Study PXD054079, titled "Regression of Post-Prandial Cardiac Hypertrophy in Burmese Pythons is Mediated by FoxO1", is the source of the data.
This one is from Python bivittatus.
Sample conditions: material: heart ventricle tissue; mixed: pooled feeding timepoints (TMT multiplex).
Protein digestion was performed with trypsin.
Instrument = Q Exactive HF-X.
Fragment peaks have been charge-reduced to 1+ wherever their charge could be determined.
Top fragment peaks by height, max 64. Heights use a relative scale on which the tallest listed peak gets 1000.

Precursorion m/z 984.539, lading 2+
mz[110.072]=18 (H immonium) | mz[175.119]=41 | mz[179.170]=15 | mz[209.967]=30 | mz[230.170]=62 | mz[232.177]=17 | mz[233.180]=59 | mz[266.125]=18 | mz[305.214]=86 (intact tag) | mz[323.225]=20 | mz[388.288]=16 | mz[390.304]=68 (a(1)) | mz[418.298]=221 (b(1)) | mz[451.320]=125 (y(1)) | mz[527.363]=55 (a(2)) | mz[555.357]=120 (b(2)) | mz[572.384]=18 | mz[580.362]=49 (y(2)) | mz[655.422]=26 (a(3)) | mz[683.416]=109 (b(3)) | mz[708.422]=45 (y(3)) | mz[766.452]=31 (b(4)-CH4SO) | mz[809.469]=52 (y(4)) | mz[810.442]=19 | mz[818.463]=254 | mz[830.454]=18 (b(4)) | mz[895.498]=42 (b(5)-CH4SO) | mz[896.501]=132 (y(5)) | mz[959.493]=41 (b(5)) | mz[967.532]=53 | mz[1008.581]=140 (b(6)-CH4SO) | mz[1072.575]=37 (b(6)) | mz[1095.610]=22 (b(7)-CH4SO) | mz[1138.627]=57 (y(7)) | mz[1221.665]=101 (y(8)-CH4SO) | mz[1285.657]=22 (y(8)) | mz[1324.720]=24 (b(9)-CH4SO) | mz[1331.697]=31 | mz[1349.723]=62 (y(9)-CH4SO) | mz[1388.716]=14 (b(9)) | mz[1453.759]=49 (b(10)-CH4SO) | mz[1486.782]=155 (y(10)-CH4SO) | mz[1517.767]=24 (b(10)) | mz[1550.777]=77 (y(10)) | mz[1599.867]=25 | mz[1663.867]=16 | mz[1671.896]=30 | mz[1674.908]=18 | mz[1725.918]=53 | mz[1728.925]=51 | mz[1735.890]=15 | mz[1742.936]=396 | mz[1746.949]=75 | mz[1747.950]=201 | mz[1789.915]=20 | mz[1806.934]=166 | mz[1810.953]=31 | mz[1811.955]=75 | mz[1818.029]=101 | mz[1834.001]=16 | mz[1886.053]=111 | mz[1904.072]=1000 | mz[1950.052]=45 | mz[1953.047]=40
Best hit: [TMTpro]-LHQM[Oxidation]ELSTQEK[TMTpro]
Match probability: 99%
Modifications: a TMTpro tag on the N-terminus, oxidation on M4 and a TMTpro tag on K11; Formula: C72[13C]14H144N18[15N]4O27S; Matched intensity: 39%; Bonds covered: 10 of 10; Organism: Python bivittatus; Residues whose order the peaks leave open: none